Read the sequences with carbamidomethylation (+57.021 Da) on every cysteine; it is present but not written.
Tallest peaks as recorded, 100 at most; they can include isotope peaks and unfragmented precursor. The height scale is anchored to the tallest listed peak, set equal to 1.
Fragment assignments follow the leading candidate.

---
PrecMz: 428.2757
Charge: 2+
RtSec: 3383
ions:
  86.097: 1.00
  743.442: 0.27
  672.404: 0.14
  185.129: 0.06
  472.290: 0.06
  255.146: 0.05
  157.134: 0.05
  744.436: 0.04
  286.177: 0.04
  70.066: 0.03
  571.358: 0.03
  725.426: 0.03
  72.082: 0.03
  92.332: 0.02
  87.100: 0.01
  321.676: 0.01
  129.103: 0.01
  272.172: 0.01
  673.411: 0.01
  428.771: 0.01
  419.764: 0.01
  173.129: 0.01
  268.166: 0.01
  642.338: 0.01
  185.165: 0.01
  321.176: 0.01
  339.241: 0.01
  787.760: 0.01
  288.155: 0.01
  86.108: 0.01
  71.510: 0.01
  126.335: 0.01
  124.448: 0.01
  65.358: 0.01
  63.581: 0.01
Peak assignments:
| m/z | ion |
|---|---|
| 70.066 | Imm-P |
| 72.082 | Imm-V |
| 86.097 | Imm-L/I |
| 87.100 | Imm-L/I isotope |
| 255.146 | y(2)-NH3 |
| 268.166 | b(3)-NH3 |
| 272.172 | y(2) |
| 286.177 | y(5)++ |
| 419.764 | p-NH3++ |
| 472.290 | y(4) |
| 571.358 | y(5) |
Sequences that fit:
#1 KGVVSIPR (65%)

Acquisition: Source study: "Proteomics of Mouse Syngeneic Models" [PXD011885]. Source organism: Mus musculus. Digested with trypsin. How were the spectra acquired? On Q Exactive, using HCD.